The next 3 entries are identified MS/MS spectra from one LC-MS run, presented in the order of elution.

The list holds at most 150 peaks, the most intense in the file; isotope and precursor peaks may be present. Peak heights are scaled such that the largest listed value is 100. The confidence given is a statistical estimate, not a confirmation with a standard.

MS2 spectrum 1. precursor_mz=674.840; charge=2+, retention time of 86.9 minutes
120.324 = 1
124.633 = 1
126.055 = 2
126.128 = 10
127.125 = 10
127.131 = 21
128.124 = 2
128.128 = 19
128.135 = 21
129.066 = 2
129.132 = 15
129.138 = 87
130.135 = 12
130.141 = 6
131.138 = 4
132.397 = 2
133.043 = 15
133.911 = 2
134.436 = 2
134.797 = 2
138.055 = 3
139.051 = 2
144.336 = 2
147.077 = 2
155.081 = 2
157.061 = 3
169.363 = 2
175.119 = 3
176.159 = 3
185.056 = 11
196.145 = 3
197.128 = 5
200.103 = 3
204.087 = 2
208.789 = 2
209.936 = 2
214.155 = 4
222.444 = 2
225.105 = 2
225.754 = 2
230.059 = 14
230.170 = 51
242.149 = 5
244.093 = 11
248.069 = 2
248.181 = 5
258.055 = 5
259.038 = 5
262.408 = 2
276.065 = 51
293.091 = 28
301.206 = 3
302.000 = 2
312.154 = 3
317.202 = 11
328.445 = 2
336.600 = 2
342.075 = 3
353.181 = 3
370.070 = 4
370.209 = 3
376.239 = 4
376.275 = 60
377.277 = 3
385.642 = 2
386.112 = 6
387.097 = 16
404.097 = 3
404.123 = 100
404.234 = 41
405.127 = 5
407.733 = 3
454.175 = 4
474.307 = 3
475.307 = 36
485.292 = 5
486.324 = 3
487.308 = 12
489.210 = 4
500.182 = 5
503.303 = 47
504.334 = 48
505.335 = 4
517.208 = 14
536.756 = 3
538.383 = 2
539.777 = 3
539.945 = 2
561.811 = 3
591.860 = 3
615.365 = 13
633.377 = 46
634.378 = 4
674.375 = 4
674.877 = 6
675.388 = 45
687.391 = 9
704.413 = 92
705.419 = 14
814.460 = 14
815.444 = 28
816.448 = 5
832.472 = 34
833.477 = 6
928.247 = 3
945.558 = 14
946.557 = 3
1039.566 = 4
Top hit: C(cam)DQLQAEQK(tmt)
Match confidence: 0.99
Lower-ranked matches: none
Calculated mass: 1347.6656 Da
Matched intensity: 71%
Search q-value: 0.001
Protein: Tax1-binding protein 1 (TAX1BP1, Q86VP1)
Protein's organism: Homo sapiens
Measured neutral mass: 1347.665 Da
Marked peaks: 404.123 -> b3+, 704.413 -> y4+, 129.138 -> reporter ion, 376.275 -> y1+, 230.170 -> intact tag, 276.065 -> b2+, 504.334 -> y2+, 633.377 -> y3+, 832.472 -> y5+, 815.444 -> y5-NH3+, 127.131 -> reporter ion, 128.135 -> reporter ion, 128.128 -> reporter ion, 387.097 -> b3-NH3+, 129.132 -> reporter ion, 133.043 -> a1+, 945.558 -> y6+, 814.460 -> y5-H2O+, 517.208 -> b4+, 705.419 -> y4+ 13C, 615.365 -> y3-H2O+, 130.135 -> reporter ion, 487.308 -> y2-NH3+, 244.093 -> internal DQ, 127.125 -> reporter ion, 126.128 -> reporter ion, 687.391 -> y4-NH3+, 386.112 -> b3-H2O+, 130.141 -> reporter ion, 833.477 -> y5+ 13C, 242.149 -> internal QL, 405.127 -> b3+ 13C, 500.182 -> b4-NH3+, 258.055 -> b2-H2O+, 816.448 -> y5-NH3+ 13C, 131.138 -> reporter ion, 634.378 -> y3+ 13C, 489.210 -> a4+, 214.155 -> internal QL-CO, 505.335 -> y2+ 13C, 946.557 -> y6+ 13C, 486.324 -> y2-H2O+, 377.277 -> y1+ 13C, 370.209 -> internal QLQ, 407.733 -> y5-H2O++, 200.103 -> internal QA, 248.069 -> a2+, 128.124 -> reporter ion

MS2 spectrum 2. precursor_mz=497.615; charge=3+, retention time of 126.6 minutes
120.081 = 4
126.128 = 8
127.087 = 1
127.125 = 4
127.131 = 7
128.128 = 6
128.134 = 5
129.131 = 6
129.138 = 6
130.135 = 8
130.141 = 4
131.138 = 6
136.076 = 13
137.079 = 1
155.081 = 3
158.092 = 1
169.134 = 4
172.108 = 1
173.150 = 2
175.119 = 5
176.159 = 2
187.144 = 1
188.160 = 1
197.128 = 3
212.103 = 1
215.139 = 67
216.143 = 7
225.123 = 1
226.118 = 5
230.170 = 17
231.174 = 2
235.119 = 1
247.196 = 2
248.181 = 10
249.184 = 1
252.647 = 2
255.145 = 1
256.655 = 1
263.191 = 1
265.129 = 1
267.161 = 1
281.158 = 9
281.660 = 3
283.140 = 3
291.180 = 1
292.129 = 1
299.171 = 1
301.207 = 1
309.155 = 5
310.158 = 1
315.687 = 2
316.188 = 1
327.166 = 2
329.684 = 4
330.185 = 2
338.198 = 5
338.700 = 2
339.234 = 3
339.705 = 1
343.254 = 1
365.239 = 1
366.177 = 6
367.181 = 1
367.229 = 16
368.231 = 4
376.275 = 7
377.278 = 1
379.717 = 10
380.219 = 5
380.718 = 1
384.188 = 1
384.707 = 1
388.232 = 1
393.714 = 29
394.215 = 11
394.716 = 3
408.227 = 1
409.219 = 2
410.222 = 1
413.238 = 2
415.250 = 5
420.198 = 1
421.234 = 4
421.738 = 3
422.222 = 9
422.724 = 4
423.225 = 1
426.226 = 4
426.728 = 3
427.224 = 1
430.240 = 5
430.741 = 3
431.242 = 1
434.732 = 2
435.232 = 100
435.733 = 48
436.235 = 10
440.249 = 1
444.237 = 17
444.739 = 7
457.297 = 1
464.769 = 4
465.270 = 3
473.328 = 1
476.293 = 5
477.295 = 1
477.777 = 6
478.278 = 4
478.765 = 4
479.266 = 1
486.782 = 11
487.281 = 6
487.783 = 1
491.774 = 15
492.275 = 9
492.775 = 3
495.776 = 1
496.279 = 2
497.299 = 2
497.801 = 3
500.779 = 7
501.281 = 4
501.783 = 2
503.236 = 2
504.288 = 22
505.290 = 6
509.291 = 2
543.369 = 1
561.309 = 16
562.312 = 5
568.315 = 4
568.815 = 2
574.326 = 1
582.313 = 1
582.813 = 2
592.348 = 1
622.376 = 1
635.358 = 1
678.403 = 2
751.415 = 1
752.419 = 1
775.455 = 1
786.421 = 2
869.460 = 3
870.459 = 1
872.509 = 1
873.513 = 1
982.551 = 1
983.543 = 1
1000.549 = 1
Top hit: (tmt)-HHGPQTLYLPV
Match confidence: 0.99
Lower-ranked matches: none
Calculated mass: 1489.8244 Da
Matched intensity: 72%
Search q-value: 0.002
Protein: Neutral alpha-glucosidase AB (GANAB, Q14697)
Protein's organism: Homo sapiens
Measured neutral mass: 1489.823 Da
Marked peaks: 435.232 -> b6-H2O++, 215.139 -> y2+, 435.733 -> b6-H2O++ 13C, 393.714 -> b5++, 504.288 -> b2+, 444.237 -> b6++, 230.170 -> intact tag, 367.229 -> b1+, 561.309 -> b3+, 491.774 -> b7-H2O++, 136.076 -> Y immonium, 394.215 -> b5++ 13C, 436.235 -> b6-H2O++ 13C2, 281.158 -> b3++, 492.275 -> b7-H2O++ 13C, 126.128 -> reporter ion, 130.135 -> reporter ion, 500.779 -> b7++, 216.143 -> y2+ 13C, 444.739 -> b6++ 13C, 127.131 -> reporter ion, 129.131 -> reporter ion, 128.128 -> reporter ion, 131.138 -> reporter ion, 129.138 -> reporter ion, 505.290 -> b2+ 13C, 309.155 -> internal PQT-H2O, 562.312 -> b3+ 13C, 128.134 -> reporter ion, 476.293 -> a2+, 226.118 -> internal PQ, 329.684 -> b4++, 127.125 -> reporter ion, 501.281 -> b7++ 13C, 130.141 -> reporter ion, 368.231 -> b1+ 13C, 283.140 -> internal GPQ, 197.128 -> y2-H2O+, 339.234 -> a1+, 869.460 -> b6-H2O+, 155.081 -> internal GP, 492.775 -> b7-H2O++ 13C2, 281.660 -> b3++ 13C, 394.716 -> b5++ 13C2, 252.647 -> b2++, 501.783 -> b7++ 13C2, 327.166 -> internal PQT, 231.174 -> intact tag 13C, 786.421 -> b5+, 330.185 -> b4++ 13C, 310.158 -> internal PQT-H2O 13C, 384.707 -> b5-H2O++, 127.087 -> internal GP-CO, 384.188 -> internal GPQT, 137.079 -> Y immonium 13C, 477.295 -> a2+ 13C, 1000.549 -> b7+, 870.459 -> b6-H2O+ 13C, 582.313 -> b8++, 420.198 -> internal HGPQ, 440.249 -> internal PQTL

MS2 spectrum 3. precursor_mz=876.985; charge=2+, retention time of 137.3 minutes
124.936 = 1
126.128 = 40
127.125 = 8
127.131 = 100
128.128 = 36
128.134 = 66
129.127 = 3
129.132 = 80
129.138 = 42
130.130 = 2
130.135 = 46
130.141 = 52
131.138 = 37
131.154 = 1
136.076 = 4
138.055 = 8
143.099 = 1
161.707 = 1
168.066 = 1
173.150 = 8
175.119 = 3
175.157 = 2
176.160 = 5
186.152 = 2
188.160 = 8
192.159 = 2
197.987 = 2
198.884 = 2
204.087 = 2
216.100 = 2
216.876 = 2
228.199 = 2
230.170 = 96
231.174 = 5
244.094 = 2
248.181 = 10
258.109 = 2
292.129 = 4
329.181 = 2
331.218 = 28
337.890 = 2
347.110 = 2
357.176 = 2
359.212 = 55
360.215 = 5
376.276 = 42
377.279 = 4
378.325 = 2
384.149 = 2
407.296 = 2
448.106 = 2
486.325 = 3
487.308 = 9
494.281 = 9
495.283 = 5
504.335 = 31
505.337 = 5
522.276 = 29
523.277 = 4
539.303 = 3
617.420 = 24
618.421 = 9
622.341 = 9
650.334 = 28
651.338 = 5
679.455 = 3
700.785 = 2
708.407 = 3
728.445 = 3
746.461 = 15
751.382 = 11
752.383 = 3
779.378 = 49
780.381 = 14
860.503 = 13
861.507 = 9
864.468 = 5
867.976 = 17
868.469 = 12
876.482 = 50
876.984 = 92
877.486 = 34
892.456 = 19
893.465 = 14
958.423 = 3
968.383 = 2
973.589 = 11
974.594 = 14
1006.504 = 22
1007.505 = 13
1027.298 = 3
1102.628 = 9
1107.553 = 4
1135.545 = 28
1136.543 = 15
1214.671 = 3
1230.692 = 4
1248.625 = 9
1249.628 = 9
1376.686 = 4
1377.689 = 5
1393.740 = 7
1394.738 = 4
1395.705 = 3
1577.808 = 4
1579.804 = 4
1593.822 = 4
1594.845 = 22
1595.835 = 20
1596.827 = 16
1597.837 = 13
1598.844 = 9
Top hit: (tmt)-EYQELNELQK(tmt) at M+1
Match confidence: 0.99
Lower-ranked matches: none
Calculated mass: 1750.9507 Da
Matched intensity: 87%
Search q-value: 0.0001
Protein: Protein mono-ADP-ribosyltransferase PARP14 (PARP14, Q460N5)
Protein's organism: Homo sapiens
Measured neutral mass: 1751.955 Da (M+1 peak)
Marked peaks: 127.131 -> reporter ion, 230.170 -> intact tag, 876.984 -> prec++ 13C, 129.132 -> reporter ion, 128.134 -> reporter ion, 359.212 -> b1+, 130.141 -> reporter ion, 876.482 -> prec++, 779.378 -> b4+, 130.135 -> reporter ion, 376.276 -> y1+, 129.138 -> reporter ion, 126.128 -> reporter ion, 131.138 -> reporter ion, 128.128 -> reporter ion, 877.486 -> prec++ 13C2, 504.335 -> y2+, 522.276 -> b2+, 1135.545 -> b7+, 331.218 -> a1+, 650.334 -> b3+, 617.420 -> y3+, 1006.504 -> b6+, 892.456 -> b5+, 867.976 -> prec-NH3++, 746.461 -> y4+, 1136.543 -> b7+ 13C, 780.381 -> b4+ 13C, 974.594 -> y6+ 13C, 893.465 -> b5+ 13C, 1007.505 -> b6+ 13C, 860.503 -> y5+, 751.382 -> a4+, 973.589 -> y6+, 861.507 -> y5+ 13C, 487.308 -> y2-NH3+, 1102.628 -> y7+, 622.341 -> a3+, 1249.628 -> b8+ 13C, 1248.625 -> b8+, 618.421 -> y3+ 13C, 494.281 -> a2+, 127.125 -> reporter ion, 1393.740 -> y9+, 1377.689 -> b9+ 13C, 505.337 -> y2+ 13C, 864.468 -> a5+, 651.338 -> b3+ 13C, 231.174 -> intact tag 13C, 495.283 -> a2+ 13C, 360.215 -> b1+ 13C, 1376.686 -> b9+, 523.277 -> b2+ 13C, 292.129 -> internal YQ, 1230.692 -> y8+, 1107.553 -> a7+, 136.076 -> Y immonium, 377.279 -> y1+ 13C, 1394.738 -> y9+ 13C, 129.127 -> reporter ion, 728.445 -> y4-H2O+, 486.325 -> y2-H2O+, 752.383 -> a4+ 13C, 357.176 -> internal ELN, 244.094 -> internal NE, 258.109 -> internal QE, 130.130 -> reporter ion, 216.100 -> internal NE-CO

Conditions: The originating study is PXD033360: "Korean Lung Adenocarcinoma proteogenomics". The biological material was derived from Homo sapiens. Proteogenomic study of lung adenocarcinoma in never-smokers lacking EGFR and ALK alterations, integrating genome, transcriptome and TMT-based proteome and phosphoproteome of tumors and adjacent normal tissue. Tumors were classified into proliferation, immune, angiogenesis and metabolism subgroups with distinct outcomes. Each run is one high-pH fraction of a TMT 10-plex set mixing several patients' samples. Conditions of this sample: material: lung tissue; clinical group: never-smoker lung adenocarcinoma without EGFR or ALK alteration; extract: tryptic peptides, high-pH reversed-phase fraction, global proteome; fraction: 22. The protein sample was treated with trypsin for digestion. The spectra come from Q Exactive, and fragmentation was by HCD.